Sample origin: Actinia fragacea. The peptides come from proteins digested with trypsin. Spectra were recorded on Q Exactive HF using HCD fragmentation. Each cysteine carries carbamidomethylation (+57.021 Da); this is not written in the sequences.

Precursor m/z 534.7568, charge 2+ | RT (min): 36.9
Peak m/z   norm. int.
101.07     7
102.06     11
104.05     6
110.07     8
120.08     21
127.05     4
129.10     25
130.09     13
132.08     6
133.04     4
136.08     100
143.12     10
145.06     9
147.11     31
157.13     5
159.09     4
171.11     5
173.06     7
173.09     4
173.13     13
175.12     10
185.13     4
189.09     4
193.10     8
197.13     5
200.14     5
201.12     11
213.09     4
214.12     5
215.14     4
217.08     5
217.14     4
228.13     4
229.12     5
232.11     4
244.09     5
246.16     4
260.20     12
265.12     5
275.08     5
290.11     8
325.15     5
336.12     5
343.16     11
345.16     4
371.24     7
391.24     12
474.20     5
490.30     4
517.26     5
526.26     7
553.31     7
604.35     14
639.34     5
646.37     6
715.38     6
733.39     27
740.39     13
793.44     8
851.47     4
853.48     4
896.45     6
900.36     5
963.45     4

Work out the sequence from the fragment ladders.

Given a precursor m/z of 534.7568 and a charge of 2+, the neutral mass equals 1067.499 Da.

Start at 19.018 (water plus a proton) and follow the y series from the C-terminus:
y1 147.11: +128.09 = K
y2 260.20: +113.09 = L/I
y3 391.24: +131.04 = M
y4 490.30: +99.06 = V
y5 604.35: +114.05 = N
y6 733.39: +129.04 = E
y7 896.45: +163.06 = Y
Going from the last y ion to the whole peptide (MH+): 172.06 = a gap (could be D + G, in either order)

b series | from N-terminus | start H+ (1.007):
b2 173.06: +172.05 = a gap (could be D + G, in either order)
b3 336.12: +163.06 = Y

These singly charged ions give only part of the sequence: <gap 172.05>YENVMLK. Read L as L or I.

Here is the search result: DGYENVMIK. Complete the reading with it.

DG weighs 172.048, for the gap of 172.05.
The peptide's calculated mass is 1067.496 Da.

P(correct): 99%
Peaks accounted for: 147.11 [y1], 260.20 [y2], 391.24 [y3], 490.30 [y4], 604.35 [y5], 733.39 [y6], 896.45 [y7], 173.06 [b2], 336.12 [b3], 129.10 [y1-H2O], 130.09 [y1-NH3], 715.38 [y6-H2O], 145.06 [a2], 214.12 [internal NV], 244.09 [internal EN], 325.15 [internal ENV-H2O], 343.16 [internal ENV], 345.16 [internal NVM], 474.20 [internal ENVM], 102.06 [imm E], 104.05 [imm M], 136.08 [imm Y]